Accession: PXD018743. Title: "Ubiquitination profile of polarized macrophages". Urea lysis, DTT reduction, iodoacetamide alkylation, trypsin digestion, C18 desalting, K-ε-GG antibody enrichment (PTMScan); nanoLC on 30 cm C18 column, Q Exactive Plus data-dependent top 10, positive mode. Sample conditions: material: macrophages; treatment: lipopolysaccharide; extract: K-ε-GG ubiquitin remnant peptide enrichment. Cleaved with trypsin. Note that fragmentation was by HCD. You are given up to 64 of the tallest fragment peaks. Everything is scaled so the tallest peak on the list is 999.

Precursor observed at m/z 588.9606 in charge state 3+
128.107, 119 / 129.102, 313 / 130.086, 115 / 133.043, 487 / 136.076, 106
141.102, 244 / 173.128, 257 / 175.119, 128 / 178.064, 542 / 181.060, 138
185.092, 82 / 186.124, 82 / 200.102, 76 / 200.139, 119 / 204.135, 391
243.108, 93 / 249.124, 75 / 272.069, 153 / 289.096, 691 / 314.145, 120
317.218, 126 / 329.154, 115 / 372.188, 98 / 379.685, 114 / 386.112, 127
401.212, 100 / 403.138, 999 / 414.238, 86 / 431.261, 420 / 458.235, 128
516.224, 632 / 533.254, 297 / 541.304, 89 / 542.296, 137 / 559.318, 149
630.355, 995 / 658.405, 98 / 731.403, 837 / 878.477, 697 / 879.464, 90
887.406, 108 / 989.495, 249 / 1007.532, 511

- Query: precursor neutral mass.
  1763.860 Da, the result of (m/z minus 1.00728) times 3.

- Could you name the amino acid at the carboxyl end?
  Lysine, i.e. K.

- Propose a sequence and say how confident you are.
  C(cam)QNIK(gg)EFTAQNLGK [very high]

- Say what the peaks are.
  b3+ 403.14, y6+ 630.36, y7+ 731.40, y8+ 878.48, b2+ 289.10, b4+ 516.22, a1+ 133.04, y4+ 431.26, y2+ 204.14, y1-H2O+ 129.10, y9-H2O+ 989.50, b2-NH3+ 272.07, y5+ 559.32, y5-NH3+ 542.30, b3-NH3+ 386.11, y3+ 317.22, internal-AQN 314.15, y1-NH3+ 130.09, b5++ 379.69, b6+ 887.41, internal-K(gg)E 372.19, internal-QN 243.11, y4-NH3+ 414.24, y2-H2O+ 186.12, internal-AQ 200.10, internal-FT 249.12

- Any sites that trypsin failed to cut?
  None.

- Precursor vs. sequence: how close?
  Using the theoretical m/z of 588.9614, one obtains an error of -1.4 ppm.

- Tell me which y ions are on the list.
  y2, y3, y4, y5, y6, y7 and y8.